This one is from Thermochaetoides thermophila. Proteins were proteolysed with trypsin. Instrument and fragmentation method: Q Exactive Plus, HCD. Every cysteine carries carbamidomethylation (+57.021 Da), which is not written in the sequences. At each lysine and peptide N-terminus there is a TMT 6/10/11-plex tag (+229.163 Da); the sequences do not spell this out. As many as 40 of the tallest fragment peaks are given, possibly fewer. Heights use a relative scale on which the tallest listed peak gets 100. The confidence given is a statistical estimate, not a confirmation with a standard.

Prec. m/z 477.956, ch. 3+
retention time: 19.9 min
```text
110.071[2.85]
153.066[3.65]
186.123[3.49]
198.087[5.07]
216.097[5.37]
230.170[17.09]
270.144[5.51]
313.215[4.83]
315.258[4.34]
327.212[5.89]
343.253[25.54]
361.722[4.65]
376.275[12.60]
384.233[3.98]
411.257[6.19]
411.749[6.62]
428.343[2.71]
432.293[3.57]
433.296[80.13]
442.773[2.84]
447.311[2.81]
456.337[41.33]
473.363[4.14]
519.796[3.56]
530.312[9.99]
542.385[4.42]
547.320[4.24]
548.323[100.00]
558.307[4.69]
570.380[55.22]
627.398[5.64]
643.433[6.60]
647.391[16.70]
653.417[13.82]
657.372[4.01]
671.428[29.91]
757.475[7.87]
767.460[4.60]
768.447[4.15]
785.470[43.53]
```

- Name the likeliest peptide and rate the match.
  LLNTNVDGK (confidence 0.99)

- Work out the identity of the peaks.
  548.323  y(3)
433.296  y(2)
570.380  b(3)
785.470  b(5)
456.337  b(2)
671.428  b(4)
343.253  b(1)
230.170  intact tag
647.391  y(4)
653.417  b(4)-H2O
376.275  y(1)
530.312  y(3)-H2O
757.475  a(5)
643.433  a(4)
216.097  internal-NT
198.087  internal-NT-H2O
767.460  b(5)-H2O
542.385  a(3)
315.258  a(1)
768.447  b(5)-NH3
428.343  a(2)

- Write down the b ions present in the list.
  b1, b2, b3, b4 and b5.

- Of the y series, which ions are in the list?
  y1, y2, y3 and y4.

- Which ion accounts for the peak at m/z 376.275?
  Peak at m/z 376.275, assigned y(1): the last residue (K), charge 1+.

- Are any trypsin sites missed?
  Zero.